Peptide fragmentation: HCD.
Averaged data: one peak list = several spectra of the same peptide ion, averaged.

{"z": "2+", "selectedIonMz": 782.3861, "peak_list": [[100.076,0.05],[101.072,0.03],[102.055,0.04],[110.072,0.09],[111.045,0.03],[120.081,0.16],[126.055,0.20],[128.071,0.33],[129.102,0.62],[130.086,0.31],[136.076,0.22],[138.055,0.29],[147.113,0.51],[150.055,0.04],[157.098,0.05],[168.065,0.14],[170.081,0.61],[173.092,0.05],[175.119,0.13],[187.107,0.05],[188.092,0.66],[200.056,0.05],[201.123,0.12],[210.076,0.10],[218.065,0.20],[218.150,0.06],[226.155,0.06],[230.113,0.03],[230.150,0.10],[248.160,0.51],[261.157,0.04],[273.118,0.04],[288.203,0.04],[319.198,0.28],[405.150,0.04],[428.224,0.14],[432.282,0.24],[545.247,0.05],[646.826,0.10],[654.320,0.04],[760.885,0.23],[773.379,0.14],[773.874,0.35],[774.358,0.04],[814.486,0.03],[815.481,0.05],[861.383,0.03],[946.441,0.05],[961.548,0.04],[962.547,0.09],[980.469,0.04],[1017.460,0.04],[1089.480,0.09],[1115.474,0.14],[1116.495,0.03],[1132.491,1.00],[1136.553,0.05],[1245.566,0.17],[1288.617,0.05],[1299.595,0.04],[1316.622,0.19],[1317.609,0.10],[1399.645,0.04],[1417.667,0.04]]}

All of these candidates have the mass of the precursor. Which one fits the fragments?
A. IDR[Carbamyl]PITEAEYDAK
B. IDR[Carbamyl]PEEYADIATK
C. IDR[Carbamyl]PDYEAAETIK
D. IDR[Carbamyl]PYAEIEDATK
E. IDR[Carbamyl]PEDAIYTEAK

B
b and y ions that find a matching peak: 5 for A, 13 for B, 4 for C, 8 for D and 7 for E.

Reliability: 99%
Peak assignments: b9 at 1132.49 | y1-H2O at 129.10 | y1 at 147.11 | y2 at 248.16 | prec-NH3++ at 773.87 | y1-NH3 at 130.09 | y3 at 319.20 | y4 at 432.28 | imm(Y) at 136.08 | b11 at 1316.62 | b10 at 1245.57 | b9-NH3 at 1115.47 | b3 at 428.22 | prec-H2O++ at 773.38 | a2 at 201.12 | b11 isotope at 1317.61 | y2-H2O at 230.15 | b7 at 946.44 | y10 at 1136.55 | int(AT) at 173.09 | a11 at 1288.62 | b12 at 1417.67 | b11-NH3 at 1299.60 | imm(E) at 102.06 | b12-H2O at 1399.65 | b8 at 1017.46 | b5 at 654.32 | b9-NH3 isotope at 1116.50